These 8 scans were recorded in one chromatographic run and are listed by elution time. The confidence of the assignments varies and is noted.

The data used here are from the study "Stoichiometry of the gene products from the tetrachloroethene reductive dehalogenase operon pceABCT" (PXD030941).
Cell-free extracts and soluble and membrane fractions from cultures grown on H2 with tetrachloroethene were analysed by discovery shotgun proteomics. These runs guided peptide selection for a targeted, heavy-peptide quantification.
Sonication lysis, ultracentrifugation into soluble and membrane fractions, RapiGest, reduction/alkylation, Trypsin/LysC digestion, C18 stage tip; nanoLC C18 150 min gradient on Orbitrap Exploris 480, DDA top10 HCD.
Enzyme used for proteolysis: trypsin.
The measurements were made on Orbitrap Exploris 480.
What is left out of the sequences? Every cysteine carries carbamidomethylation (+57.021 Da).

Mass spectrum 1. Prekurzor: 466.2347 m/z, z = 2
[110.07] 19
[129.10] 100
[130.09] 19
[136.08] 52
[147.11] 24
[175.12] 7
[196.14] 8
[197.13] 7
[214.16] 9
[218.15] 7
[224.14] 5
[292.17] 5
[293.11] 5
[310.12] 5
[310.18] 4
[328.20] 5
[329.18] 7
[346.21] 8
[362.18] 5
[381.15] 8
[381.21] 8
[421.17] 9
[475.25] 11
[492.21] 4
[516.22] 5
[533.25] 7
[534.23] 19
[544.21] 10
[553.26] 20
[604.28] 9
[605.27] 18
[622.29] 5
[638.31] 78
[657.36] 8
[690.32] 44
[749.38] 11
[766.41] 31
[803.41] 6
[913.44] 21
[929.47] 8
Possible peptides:
1. QLHGDAYK - 0.99
Precursor mass error: -1.2 ppm
Order not shown by the fragments: G4-D5
Identified fragments: 147.11 (y1), 310.18 (y2), 381.21 (y3), 553.26 (y5), 690.32 (y6), 803.41 (y7), 622.29 (b6), 129.10 (y1-H2O), 130.09 (y1-NH3), 224.14 (b2-H2O), 362.18 (b3-NH3), 533.25 (b5-H2O), 534.23 (b5-NH3), 604.28 (b6-H2O), 605.27 (b6-NH3), 214.16 (a2), 310.12 (int. HGD), 381.15 (int. HGDA), 110.07 (immonium H), 136.08 (immonium Y)
Likely interfering peptide: YKYEQAK (2+), giving 218.15 (y2), 292.17 (b2), 346.21 (y3), 475.25 (y4), 638.31 (y5), 766.41 (y6)

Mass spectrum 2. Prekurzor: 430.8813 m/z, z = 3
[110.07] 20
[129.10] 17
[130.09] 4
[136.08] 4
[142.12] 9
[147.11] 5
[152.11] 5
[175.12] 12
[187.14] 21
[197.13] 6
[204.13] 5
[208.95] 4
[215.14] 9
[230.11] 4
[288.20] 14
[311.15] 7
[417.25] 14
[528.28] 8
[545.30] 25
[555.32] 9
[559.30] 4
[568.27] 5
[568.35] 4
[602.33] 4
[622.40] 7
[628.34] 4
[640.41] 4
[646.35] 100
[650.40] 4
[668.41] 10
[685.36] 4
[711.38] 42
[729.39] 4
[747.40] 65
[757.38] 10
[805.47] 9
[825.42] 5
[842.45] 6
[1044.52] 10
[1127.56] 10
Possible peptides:
1. VM[+15.9949]AMPERVEGR - 0.75
2. VMAM[+15.9949]PERVEGR - 0.10
Same sequence; the site is what is uncertain.
Identified fragments for the leading candidate: 175.12 (y1), 842.45 (y7), 1044.52 (y9), 825.42 (y7-NH3), 1127.56 (y10-CH4SO)

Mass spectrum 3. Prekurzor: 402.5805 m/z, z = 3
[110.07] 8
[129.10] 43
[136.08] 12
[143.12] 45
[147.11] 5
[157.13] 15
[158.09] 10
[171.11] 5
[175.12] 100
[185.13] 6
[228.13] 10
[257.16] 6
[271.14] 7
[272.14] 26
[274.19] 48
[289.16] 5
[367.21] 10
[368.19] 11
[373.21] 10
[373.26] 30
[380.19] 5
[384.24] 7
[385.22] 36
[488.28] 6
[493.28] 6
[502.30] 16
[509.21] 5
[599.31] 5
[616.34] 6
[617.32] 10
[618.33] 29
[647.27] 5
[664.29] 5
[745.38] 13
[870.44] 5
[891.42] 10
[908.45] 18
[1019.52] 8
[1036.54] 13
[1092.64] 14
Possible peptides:
1. LHELLVKPEK - 0.90
Precursor mass error: +1.4 ppm
Order not shown by the fragments: H2-E3, L5-K7, P8-E9
Identified fragments: 147.11 (y1), 373.21 (y3), 1092.64 (y9), 380.19 (b3), 493.28 (b4), 129.10 (y1-H2O), 110.07 (immonium H)
Likely interfering peptide: GIKYENEVVR (3+), giving 171.11 (b2), 175.12 (y1), 274.19 (y2), 373.26 (y3), 502.30 (y4), 616.34 (y5), 745.38 (y6), 908.45 (y7), 1036.54 (y8)

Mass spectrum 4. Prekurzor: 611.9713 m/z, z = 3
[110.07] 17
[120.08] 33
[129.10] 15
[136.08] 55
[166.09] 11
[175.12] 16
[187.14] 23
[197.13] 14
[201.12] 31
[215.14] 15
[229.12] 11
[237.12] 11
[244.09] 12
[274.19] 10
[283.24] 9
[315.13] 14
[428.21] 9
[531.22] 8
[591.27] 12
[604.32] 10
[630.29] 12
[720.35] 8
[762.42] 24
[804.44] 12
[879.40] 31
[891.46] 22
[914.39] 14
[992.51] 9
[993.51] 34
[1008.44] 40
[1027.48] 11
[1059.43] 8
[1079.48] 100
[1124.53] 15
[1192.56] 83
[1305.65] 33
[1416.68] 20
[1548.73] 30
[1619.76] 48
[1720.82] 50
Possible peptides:
1. ITADQLLAECKEEASR - 0.99
Precursor mass error: -1.0 ppm
Order not shown by the fragments: D4-Q5, C10-K11, E12-S15
Identified fragments: 175.12 (y1), 591.27 (y5), 879.40 (y7), 1008.44 (y8), 1079.48 (y9), 1192.56 (y10), 1305.65 (y11), 1548.73 (y13), 1619.76 (y14), 1720.82 (y15), 215.14 (b2), 1416.68 (y12-NH3), 197.13 (b2-H2O), 187.14 (a2), 244.09 (int. DQ), 315.13 (int. ADQ), 428.21 (int. ADQL)

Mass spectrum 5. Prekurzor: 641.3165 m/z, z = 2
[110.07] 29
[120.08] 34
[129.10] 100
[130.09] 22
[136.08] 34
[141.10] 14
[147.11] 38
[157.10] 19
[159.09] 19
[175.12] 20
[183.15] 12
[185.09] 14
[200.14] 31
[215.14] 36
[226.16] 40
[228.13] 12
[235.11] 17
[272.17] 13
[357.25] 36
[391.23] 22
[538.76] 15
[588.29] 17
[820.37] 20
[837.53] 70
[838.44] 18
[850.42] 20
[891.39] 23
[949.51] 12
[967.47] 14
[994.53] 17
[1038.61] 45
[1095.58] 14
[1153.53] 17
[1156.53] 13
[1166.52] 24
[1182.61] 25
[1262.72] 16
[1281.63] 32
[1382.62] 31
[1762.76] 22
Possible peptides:
1. KWFNEDAPKF - 0.90
Precursor mass error: -0.4 ppm
Order not shown by the fragments: F3-D6, P8-F10
Identified fragments: 391.23 (y3), 967.47 (y8), 1153.53 (y9), 820.37 (b6), 891.39 (b7), 1281.63 (precursor), 120.08 (immonium F), 159.09 (immonium W)

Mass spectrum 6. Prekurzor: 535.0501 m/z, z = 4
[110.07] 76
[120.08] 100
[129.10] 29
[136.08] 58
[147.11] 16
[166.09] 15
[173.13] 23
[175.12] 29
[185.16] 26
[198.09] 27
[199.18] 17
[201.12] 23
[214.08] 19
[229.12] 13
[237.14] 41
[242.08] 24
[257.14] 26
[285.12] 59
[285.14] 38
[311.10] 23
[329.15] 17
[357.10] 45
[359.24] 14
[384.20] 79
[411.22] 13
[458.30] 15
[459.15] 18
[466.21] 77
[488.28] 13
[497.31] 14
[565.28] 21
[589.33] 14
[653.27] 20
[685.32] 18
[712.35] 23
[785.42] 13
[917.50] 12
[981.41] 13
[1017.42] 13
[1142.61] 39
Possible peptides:
1. LDISLPGVSLPQGHQHPLTK - 0.90
Precursor mass error: +1.0 ppm
Order not shown by the fragments: L1-D2, I3-L10, P11-Q12, G13-H16, P17-T19
Identified fragments: 147.11 (y1), 458.30 (y4), 917.50 (y8), 1142.61 (y10), 229.12 (b2), 129.10 (y1-H2O), 411.22 (b4-H2O), 201.12 (a2), 110.07 (immonium H)

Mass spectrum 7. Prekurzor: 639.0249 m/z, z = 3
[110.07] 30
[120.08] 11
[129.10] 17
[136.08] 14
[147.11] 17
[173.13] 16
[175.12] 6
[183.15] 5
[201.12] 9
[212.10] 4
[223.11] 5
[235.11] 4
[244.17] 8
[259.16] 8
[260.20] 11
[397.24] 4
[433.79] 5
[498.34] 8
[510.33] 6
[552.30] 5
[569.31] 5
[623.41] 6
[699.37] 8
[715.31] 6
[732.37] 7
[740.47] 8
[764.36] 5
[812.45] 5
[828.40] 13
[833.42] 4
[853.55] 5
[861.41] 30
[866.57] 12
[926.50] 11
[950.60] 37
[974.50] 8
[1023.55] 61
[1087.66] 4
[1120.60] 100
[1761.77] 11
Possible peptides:
1. HGGNVSYLHPLLEPILR - 0.90
Precursor mass error: +2.8 ppm
Order not shown by the fragments: H1-Y7, L12-E13, P14-L16
Identified fragments: 175.12 (y1), 498.34 (y4), 740.47 (y6), 853.55 (y7), 950.60 (y8), 1087.66 (y9), 715.31 (b7), 828.40 (b8), 110.07 (immonium H), 136.08 (immonium Y)

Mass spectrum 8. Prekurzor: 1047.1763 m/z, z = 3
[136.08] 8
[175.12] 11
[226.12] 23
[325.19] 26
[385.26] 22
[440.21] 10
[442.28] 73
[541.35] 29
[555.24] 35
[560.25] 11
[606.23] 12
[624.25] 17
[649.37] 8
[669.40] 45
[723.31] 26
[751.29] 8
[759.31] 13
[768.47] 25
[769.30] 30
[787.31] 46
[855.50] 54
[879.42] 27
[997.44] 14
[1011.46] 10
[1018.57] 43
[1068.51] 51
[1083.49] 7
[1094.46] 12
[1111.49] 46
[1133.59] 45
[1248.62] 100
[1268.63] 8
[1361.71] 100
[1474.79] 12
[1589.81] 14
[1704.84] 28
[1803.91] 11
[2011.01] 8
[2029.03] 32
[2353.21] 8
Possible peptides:
1. M[+15.9949]GGSGAFYPLNPQVDDILDDYSVQVGPIR - 0.99
Precursor mass error: +3.3 ppm
Order not shown by the fragments: M1-F7, P9-L10, P12-Q13, P27-I28
Identified fragments: 175.12 (y1), 385.26 (y3), 442.28 (y4), 541.35 (y5), 669.40 (y6), 768.47 (y7), 855.50 (y8), 1018.57 (y9), 1133.59 (y10), 1248.62 (y11), 1361.71 (y12), 1474.79 (y13), 1589.81 (y14), 1704.84 (y15), 1803.91 (y16), 2029.03 (y18), 2353.21 (y21), 624.25 (b7), 787.31 (b8), 997.44 (b10), 1111.49 (b11), 2011.01 (y18-H2O), 560.25 (b7-CH4SO), 606.23 (b7-H2O), 723.31 (b8-CH4SO), 769.30 (b8-H2O), 1094.46 (b11-NH3), 759.31 (a8), 1083.49 (a11), 226.12 (int. PQ), 325.19 (int. PLN), 440.21 (int. PQVD), 555.24 (int. PQVDD), 649.37 (int. PLNPQV), 136.08 (immonium Y)